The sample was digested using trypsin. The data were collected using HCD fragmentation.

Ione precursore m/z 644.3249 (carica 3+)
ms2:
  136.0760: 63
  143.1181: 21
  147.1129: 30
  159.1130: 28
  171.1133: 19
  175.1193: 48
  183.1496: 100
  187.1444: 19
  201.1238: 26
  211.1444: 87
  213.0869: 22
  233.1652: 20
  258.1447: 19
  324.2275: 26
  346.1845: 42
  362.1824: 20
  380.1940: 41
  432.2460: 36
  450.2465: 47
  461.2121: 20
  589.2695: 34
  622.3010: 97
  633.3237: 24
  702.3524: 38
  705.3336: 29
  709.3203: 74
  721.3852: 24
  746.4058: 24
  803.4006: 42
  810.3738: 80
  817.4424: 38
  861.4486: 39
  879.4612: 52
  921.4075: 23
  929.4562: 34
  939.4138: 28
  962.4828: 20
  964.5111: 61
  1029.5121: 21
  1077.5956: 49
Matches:
1) EIHLEVTGLETSGDQFR | 99%
Modifications: none
Elemental formula: C83H131N23O30
Precursor error: +5.0 ppm
Backbone bonds with an ion: 9 of 16
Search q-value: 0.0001
Measured neutral mass: 1929.953 Da
Interpreted peaks:
175.1193  y1+
258.1447  VTG internal
362.1824  b3-H2O+
380.1940  b3+
450.2465  y3+
461.2121  y8-H2O++
622.3010  y5+
709.3203  y6+
721.3852  b6+
810.3738  y7+
861.4486  b8-H2O+
879.4612  b8+
921.4075  y8-H2O+
939.4138  y8+
Likely co-fragmented peptide: SVYAHFPINVTLQDGNR (3+), giving y3+ 346.1845, y5+ 589.2695, y6+ 702.3524, b6+ 705.3336, y7+ 803.4006, b9+ 1029.5121